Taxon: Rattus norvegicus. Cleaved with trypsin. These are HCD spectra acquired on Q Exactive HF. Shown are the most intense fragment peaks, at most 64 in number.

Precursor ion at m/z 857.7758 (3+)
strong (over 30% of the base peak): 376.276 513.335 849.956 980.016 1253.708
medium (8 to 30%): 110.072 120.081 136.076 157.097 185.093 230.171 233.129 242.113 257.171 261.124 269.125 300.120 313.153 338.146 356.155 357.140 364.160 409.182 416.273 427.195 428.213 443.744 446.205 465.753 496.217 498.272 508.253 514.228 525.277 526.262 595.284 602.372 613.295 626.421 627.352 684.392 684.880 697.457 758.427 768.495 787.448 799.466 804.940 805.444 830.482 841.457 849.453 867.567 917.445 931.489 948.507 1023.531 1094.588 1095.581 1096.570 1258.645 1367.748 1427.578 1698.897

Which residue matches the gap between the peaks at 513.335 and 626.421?
The step is 113.086; leucine or isoleucine (L/I) has residue mass 113.084 and matches it.

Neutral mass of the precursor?
2570.306 Da, calculated as (m/z − 1.00728) × 3.

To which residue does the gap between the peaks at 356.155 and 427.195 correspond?
Taking the difference yields 71.040, in agreement with alanine (A), residue mass 71.037.

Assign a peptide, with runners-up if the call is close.
GGPGSAVSPYPSFNPSSDVAALHK[+229.1629]
Posterior probability: 99%

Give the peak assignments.
- imm. H, 110.072
- imm. F, 120.081
- imm. Y, 136.076
- internal SP-CO, 157.097
- internal SP, 185.093
- tag ion, 230.171
- internal PY-CO, 233.129
- internal PGS, 242.113
- y2²⁺, 257.171
- internal PY, 261.124
- b4, 269.125
- internal PGSA, 313.153
- b5-H2O, 338.146
- b5, 356.155
- y1, 376.276
- b6-H2O, 409.182
- b6, 427.195
- internal PSFN, 446.205
- b7-H2O, 508.253
- y2, 513.335
- b7, 526.262
- b8-H2O, 595.284
- b8, 613.295
- y3, 626.421
- y10²⁺, 627.352
- y4, 697.457
- y5, 768.495
- y14²⁺, 849.956
- y6, 867.567
- y15²⁺, 931.489
- y16²⁺, 980.016
- y17²⁺, 1023.531
- y10, 1253.708
- y11, 1367.748
- y14, 1698.897

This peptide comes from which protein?
Annexin A1 (Anxa1, P07150), residues 30 to 53.

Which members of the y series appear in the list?
y1, y2, y3, y4, y5, y6, y10, y11, y14, y15, y16 and y17.

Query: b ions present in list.
b4, b5, b6, b7 and b8.